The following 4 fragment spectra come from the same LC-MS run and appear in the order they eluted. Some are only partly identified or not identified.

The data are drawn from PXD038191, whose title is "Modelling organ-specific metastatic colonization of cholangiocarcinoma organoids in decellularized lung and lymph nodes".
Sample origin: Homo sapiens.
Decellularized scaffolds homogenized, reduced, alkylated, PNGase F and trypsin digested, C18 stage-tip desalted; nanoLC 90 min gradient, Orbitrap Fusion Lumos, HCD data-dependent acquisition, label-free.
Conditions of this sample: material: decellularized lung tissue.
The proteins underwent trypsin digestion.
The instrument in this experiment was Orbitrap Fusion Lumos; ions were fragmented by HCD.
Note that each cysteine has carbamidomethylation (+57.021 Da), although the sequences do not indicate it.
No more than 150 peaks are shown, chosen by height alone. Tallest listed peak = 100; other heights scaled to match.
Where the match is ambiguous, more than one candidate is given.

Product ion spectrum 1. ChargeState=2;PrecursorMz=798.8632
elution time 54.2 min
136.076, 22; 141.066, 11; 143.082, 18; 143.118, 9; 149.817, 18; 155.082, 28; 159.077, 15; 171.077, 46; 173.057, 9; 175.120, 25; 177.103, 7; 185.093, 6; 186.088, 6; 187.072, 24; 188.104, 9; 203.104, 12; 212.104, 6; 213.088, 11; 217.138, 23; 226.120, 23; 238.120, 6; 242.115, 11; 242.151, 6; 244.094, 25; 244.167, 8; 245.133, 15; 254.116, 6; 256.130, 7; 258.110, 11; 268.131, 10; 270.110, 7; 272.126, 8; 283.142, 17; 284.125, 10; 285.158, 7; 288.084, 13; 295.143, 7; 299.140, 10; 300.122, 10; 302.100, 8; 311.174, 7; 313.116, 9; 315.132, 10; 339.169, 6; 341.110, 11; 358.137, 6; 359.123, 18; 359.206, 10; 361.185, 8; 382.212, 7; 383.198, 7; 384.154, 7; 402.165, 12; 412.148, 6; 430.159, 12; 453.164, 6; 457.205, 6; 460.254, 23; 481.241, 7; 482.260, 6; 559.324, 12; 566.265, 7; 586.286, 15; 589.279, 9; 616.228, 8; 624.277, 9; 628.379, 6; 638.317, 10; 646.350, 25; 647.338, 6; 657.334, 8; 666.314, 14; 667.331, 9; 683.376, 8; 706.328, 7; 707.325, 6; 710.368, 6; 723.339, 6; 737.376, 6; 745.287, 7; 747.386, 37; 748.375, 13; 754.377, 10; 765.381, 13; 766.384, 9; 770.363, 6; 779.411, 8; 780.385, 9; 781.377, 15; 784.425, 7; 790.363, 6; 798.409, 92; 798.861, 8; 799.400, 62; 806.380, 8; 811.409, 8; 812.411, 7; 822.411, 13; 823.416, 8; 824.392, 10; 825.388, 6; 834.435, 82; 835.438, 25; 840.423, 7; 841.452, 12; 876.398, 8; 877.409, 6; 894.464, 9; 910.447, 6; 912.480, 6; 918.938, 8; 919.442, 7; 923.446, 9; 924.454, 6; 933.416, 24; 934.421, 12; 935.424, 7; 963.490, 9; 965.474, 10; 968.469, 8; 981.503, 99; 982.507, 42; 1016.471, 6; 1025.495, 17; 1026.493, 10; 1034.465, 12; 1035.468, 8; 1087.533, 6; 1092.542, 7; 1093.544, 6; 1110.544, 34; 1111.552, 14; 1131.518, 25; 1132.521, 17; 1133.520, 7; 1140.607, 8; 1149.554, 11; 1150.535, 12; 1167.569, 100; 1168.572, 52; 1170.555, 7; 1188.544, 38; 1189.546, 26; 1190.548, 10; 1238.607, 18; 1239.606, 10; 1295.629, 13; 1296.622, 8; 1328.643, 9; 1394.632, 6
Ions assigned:
ion	m/z
a2	159.077
y2-H2O	185.093
int(GAG)	186.088
b2	187.072
y2	203.104
int(DGA)	244.094
int(AGE)	258.110
int(DDG)	288.084
b3	302.100
int(GAGE)	315.132
b4-H2O	341.110
b4	359.123
y3	359.206
a5	402.165
b5-H2O	412.148
b5	430.159
y4	460.254
y5	559.324
b7	616.228
y6	646.350
b8-H2O	745.287
p++	798.861
y8	834.435
y8 iso1	835.438
y9-H2O	963.490
y9	981.503
y9 iso1	982.507
y10-H2O	1092.542
y10-H2O iso1	1093.544
y10	1110.544
y10 iso1	1111.552
y11-H2O	1149.554
y11-NH3	1150.535
y11	1167.569
y11 iso1	1168.572
y12	1238.607
y12 iso1	1239.606
y13	1295.629
y13 iso1	1296.622
b14	1394.632
Sequence: ADDGAGEFSTSVTRPS
Probability: 99%
Mods: none; Theoretical neutral mass: 1595.7063 Da; Precursor error: +3.4 ppm; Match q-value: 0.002; Peptide ends: one end was not made by the enzyme

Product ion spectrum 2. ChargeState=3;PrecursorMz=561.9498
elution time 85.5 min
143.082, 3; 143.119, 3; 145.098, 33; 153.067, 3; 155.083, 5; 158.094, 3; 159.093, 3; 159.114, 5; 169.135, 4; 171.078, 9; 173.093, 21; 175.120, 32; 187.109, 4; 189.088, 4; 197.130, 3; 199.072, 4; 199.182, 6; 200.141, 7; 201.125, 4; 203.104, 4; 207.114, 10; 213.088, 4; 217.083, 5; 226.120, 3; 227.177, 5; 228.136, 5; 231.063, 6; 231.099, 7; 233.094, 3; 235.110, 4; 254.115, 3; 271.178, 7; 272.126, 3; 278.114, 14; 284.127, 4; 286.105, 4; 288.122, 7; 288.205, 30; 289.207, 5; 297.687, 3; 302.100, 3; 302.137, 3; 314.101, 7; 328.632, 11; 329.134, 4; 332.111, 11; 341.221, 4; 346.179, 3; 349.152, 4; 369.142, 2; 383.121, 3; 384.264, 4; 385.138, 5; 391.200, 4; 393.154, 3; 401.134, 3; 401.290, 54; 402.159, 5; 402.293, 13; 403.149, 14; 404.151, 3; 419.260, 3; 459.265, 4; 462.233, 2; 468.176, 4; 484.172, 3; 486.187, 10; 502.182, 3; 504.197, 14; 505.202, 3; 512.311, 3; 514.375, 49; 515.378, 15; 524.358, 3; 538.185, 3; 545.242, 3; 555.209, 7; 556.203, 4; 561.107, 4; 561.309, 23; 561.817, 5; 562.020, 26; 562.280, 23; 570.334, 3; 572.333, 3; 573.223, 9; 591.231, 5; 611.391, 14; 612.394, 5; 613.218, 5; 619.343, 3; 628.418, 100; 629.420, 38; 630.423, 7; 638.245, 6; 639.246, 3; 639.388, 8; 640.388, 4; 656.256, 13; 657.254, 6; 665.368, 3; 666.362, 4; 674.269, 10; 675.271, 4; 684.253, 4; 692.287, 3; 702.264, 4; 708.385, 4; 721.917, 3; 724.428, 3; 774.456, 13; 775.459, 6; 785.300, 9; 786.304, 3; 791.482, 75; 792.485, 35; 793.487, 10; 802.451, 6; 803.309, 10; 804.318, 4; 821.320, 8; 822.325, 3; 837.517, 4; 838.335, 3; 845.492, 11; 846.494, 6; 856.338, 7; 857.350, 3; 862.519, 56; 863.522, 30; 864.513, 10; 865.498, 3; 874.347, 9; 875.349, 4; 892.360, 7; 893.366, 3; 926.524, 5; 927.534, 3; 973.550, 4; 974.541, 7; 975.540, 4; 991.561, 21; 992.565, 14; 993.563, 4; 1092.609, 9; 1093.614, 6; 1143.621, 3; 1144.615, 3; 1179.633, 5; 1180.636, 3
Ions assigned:
ion	m/z
a2	145.098
b2-H2O	155.083
y1-NH3	158.094
int(TS-H2O)	171.078
b2	173.093
y1	175.120
int(TS)	189.088
int(DT-H2O)	199.072
int(LL-CO)	199.182
int(NL-CO)	200.141
int(TE-CO)	203.104
int(AY-CO)	207.114
int(TE-H2O)	213.088
int(DT)	217.083
int(LL)	227.177
int(NL)	228.136
int(N(deam)D)	231.063
int(TE)	231.099
int(AY)	235.110
y2-NH3	271.178
int(YN)	278.114
int(TEA-H2O)	284.127
b3	288.122
y2	288.205
y2 iso1	289.207
int(AN(deam)D)	302.100
int(TEA)	302.137
int(N(deam)DT-H2O)	314.101
int(N(deam)DT)	332.111
int(NLL)	341.221
int(AYN)	349.152
y3-NH3	384.264
b4-H2O	385.138
int(YNL)	391.200
y3	401.290
y3 iso1	402.293
b4	403.149
b4 iso1	404.151
b5-H2O	486.187
b5	504.197
b5 iso1	505.202
y4	514.375
y4 iso1	515.378
b6-H2O	573.223
b6	591.231
y5-NH3	611.391
y5-NH3 iso1	612.394
y5	628.418
y5 iso1	629.420
y5 iso2	630.423
b7-H2O	674.269
b7-H2O iso1	675.271
y6-NH3	774.456
y6-NH3 iso1	775.459
y6	791.482
y6 iso1	792.485
y6 iso2	793.487
b8-H2O	803.309
b8-H2O iso1	804.318
b8	821.320
b8 iso1	822.325
y7-NH3	845.492
y7-NH3 iso1	846.494
y7	862.519
y7 iso1	863.522
b9-H2O	874.347
b9-H2O iso1	875.349
b9	892.360
b9 iso1	893.366
y8-H2O	973.550
y8-NH3	974.541
y8-NH3 iso1	975.540
y8	991.561
y8 iso1	992.565
y8 iso2	993.563
y9	1092.609
y9 iso1	1093.614
Sequence: TAN(deam)DTSTEAYNLLLR as its M+1 isotope
Probability: 90%
Mods: deamidation on N3; Theoretical neutral mass: 1681.8159 Da

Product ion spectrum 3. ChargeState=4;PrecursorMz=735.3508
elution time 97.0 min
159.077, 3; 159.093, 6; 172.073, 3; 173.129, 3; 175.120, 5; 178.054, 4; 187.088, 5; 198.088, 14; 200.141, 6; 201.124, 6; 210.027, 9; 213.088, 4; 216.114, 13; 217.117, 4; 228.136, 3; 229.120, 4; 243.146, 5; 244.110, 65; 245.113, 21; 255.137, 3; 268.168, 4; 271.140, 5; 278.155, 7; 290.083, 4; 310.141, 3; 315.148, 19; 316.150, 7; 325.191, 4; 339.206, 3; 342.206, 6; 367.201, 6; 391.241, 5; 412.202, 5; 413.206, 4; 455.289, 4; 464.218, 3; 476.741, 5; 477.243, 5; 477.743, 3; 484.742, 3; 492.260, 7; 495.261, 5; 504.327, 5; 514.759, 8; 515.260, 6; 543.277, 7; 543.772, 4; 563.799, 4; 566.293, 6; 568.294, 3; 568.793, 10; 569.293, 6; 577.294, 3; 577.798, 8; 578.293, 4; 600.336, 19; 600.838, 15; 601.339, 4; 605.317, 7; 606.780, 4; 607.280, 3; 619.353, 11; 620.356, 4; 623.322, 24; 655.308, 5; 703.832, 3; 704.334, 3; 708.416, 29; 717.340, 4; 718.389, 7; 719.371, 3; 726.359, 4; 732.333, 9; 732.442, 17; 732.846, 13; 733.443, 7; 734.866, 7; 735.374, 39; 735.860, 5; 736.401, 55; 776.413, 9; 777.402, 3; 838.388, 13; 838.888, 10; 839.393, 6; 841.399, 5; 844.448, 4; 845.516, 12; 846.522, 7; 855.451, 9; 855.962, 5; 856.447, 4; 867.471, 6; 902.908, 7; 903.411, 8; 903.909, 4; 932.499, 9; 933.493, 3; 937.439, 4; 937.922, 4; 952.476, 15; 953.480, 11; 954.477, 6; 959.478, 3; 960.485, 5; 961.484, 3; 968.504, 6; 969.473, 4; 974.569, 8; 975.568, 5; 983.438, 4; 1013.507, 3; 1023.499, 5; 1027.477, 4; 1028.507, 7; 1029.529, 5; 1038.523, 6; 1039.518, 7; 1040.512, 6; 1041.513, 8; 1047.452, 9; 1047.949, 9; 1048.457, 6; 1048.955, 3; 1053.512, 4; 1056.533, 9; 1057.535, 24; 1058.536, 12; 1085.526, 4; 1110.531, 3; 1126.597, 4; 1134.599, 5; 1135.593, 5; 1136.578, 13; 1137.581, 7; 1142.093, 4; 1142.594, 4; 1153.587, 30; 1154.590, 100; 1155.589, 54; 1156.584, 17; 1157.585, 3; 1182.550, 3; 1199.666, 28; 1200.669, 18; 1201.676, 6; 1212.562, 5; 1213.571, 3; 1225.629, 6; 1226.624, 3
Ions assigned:
ion	m/z
y2	278.155
y3	391.241
y4	504.327
b13++	606.780
b13++ iso1	607.280
y5	619.353
y5 iso1	620.356
y10-H2O++	623.322
b14++	655.308
b15++	703.832
b15++ iso1	704.334
b16++	732.333
y6	732.442
y6 iso1	733.443
b18++	838.388
b18++ iso1	838.888
b18++ iso2	839.393
y7	845.516
y7 iso1	846.522
b19++	902.908
b19++ iso1	903.411
b19++ iso2	903.909
y8	974.569
y8 iso1	975.568
b11	1027.477
b21++	1047.452
b21++ iso1	1047.949
b21++ iso2	1048.457
b21++ iso3	1048.955
y19++	1053.512
y9	1134.599
y9 iso1	1135.593
b13	1212.562
b13 iso1	1213.571
Sequence: GPEGPQGPP(ox)GHQGPPGPDECEILDIIMK
Probability: 60%

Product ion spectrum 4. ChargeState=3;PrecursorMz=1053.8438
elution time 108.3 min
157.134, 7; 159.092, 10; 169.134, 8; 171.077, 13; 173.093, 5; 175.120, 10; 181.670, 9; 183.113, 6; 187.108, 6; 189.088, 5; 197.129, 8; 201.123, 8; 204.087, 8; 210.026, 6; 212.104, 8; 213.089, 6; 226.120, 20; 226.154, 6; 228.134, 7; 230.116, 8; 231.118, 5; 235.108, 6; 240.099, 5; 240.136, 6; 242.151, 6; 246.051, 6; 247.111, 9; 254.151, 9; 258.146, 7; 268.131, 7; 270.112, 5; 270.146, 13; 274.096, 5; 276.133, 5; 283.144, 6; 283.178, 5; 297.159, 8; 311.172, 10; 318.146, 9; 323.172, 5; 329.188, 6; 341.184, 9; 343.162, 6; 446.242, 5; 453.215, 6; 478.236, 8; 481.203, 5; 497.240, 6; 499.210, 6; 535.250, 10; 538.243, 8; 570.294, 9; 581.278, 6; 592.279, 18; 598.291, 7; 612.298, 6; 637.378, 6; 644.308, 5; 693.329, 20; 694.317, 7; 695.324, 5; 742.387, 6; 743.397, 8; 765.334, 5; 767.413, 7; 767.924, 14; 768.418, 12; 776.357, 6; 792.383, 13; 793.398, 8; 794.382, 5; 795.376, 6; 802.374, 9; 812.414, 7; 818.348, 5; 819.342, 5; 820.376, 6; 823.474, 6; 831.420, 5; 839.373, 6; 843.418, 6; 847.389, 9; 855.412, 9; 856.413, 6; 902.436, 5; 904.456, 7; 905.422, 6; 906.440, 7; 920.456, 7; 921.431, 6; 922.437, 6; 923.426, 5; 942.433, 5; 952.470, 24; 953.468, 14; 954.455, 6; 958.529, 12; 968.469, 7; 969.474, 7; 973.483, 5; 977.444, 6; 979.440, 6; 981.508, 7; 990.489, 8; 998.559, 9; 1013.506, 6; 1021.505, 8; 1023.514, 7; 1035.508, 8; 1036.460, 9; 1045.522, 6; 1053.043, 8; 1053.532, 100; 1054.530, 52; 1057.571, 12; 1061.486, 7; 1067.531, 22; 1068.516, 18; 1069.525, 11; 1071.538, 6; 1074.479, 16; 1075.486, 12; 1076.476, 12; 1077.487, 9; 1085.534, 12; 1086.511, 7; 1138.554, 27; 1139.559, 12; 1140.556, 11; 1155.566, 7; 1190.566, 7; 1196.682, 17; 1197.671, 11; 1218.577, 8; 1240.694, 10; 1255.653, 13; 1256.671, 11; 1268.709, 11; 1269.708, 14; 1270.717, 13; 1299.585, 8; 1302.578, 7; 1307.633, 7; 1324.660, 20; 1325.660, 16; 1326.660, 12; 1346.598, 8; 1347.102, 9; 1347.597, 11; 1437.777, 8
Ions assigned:
ion	m/z
a2	157.134
b3-H2O	254.151
y2-H2O	258.146
b4-H2O	341.184
int(VAFQ)	446.242
y4	478.236
y5	592.279
y6	693.329
b8	743.397
y7	792.383
b9-H2O	812.414
y8-H2O	902.436
y8	920.456
y9	1067.531
y10	1138.554
y10 iso1	1139.559
y10 iso2	1140.556
y21-H2O++	1155.566
b12	1218.577
y12-NH3	1307.633
y12	1324.660
y12 iso1	1325.660
y12 iso2	1326.660
Sequence: AISSLN(deam)GVSCEVGTETQVSVAFQVTNAMEK as its M+2 isotope
Probability: 90%
Mods: deamidation on N6; Theoretical neutral mass: 3156.4955 Da